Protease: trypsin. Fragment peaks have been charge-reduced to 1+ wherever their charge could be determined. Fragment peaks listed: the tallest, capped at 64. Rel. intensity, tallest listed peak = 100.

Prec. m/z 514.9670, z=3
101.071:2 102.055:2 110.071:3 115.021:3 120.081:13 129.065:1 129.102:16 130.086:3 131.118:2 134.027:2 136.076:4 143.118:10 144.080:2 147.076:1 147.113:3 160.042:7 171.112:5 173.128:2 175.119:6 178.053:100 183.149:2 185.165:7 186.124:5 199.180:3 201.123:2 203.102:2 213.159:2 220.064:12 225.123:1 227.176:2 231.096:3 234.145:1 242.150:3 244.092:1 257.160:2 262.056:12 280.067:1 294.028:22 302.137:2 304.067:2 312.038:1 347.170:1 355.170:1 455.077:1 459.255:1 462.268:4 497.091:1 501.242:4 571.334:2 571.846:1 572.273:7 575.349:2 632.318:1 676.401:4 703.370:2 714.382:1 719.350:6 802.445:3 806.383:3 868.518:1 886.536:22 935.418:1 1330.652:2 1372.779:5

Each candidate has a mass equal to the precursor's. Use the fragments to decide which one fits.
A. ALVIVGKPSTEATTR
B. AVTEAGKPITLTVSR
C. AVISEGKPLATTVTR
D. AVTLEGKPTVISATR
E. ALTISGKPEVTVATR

The answer is B, AVTEAGKPITLTVSR.

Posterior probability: 0.99
Matched peaks: 175.12 is y1; 462.27 is y4; 575.35 is y5; 676.40 is y6; 886.54 is y8; 571.85 is y11 2+; 1372.78 is y13; 171.11 is b2; 868.52 is y8-H2O; 143.12 is a2; 102.06 is immonium E